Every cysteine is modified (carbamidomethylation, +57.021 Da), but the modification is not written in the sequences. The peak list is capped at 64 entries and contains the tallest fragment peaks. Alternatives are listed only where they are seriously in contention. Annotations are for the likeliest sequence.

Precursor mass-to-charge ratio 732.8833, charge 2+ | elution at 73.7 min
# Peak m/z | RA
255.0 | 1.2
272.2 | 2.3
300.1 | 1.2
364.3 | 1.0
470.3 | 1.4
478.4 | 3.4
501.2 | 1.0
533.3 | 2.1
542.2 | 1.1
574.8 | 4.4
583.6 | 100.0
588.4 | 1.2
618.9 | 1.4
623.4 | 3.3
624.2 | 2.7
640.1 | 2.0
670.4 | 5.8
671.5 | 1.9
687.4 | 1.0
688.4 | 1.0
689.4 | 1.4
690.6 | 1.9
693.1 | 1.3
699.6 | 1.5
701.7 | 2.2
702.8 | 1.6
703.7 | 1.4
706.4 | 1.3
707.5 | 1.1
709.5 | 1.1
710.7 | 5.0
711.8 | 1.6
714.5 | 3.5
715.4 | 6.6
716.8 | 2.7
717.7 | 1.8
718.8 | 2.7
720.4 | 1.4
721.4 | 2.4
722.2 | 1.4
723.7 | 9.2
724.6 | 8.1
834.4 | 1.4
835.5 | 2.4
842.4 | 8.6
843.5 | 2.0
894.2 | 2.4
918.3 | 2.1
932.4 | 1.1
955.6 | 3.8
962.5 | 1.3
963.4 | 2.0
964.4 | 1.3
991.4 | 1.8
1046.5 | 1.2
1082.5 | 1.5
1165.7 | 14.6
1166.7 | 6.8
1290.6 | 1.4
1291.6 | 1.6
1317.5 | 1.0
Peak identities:
583.6	y10^2
1165.7	y10
723.7	p-H2O^2
842.4	y7
1166.7	y10 isotope
670.4	y5
955.6	y8
478.4	y8^2
623.4	b5
533.3	y4
640.1	y11^2
843.5	y7 isotope
671.5	y5 isotope
Sequence: WIPLLTAHENDR 0.99
Mods: none | Molecular formula: C66H101N19O19 | Calculated monoisotopic mass: 1463.7521 Da | Explained intensity: 63% | Bonds covered: 6 of 11 | Neutral mass: 1463.752 Da | Order not fixed by the main ion series: P3-L4, T6-A7, E9-R12

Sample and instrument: Sample species: Saccharomyces cerevisiae. Recorded for this sample: material: daughter cells; treatment: alpha-factor synchronization; time: one cell cycle after G1 release; fraction: fraction 10. Proteolysis was carried out with trypsin. Tandem mass spectra were obtained on LTQ Orbitrap. The fragment scans are low resolution (about ±0.5 m/z).